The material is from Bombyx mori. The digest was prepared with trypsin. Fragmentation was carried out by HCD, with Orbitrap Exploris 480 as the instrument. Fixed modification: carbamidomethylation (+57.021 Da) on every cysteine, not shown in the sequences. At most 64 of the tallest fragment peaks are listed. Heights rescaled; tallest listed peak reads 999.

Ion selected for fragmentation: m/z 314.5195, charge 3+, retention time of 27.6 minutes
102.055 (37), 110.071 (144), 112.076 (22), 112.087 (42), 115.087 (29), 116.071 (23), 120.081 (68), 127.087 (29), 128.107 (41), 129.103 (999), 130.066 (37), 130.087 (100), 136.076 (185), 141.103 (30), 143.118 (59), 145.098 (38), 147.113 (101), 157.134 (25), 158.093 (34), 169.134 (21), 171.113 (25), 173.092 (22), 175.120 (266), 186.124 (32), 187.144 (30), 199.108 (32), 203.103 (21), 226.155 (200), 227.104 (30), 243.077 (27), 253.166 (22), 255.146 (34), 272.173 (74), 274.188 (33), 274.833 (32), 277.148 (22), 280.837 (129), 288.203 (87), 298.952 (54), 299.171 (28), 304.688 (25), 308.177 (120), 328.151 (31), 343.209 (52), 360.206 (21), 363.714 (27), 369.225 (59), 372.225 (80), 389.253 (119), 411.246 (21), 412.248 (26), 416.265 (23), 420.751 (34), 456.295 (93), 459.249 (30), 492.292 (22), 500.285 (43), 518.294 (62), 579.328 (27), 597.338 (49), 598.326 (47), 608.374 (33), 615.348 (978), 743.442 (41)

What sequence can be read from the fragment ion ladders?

The precursor appears at m/z 314.5195 with charge 3+; its neutral mass is 940.537 Da.

From the C-terminus, the y series, with water plus one proton (19.018) as its origin:
y1 175.120: +156.102 = R
y2 288.203: +113.083 = L/I
y3 389.253: +101.050 = T
y4 518.294: +129.041 = E
y5 615.348: +97.054 = P
y6 743.442: +128.094 = K
From the last y ion up to MH+: 198.10 = a gap consistent with P + T

Partial sequence: {198.10}KPETLR. Any L could be I.

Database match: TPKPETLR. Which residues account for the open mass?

198.10: TP, 198.100 by calculation
The whole peptide comes to 940.534 Da, against 940.537 measured.

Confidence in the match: very high, 99%
Explained peaks: 615.348 [y5]; 175.120 [y1]; 280.837 [y7³⁺]; 308.177 [y5²⁺]; 389.253 [y3]; 288.203 [y2]; 372.225 [y6²⁺]; 518.294 [y4]; 597.338 [y5-H2O]; 598.326 [y5-NH3]; 500.285 [y4-H2O]; 112.087 [imm(R-NH3)]; 743.442 [y6]; 102.055 [imm(E)]; 420.751 [y7²⁺]; 158.093 [y1-NH3]; 199.108 [b2]; 186.124 [y3-H2O²⁺]; 328.151 [internal PET]; 299.171 [y5-H2O²⁺]; 363.714 [y6-NH3²⁺]; 171.113 [a2]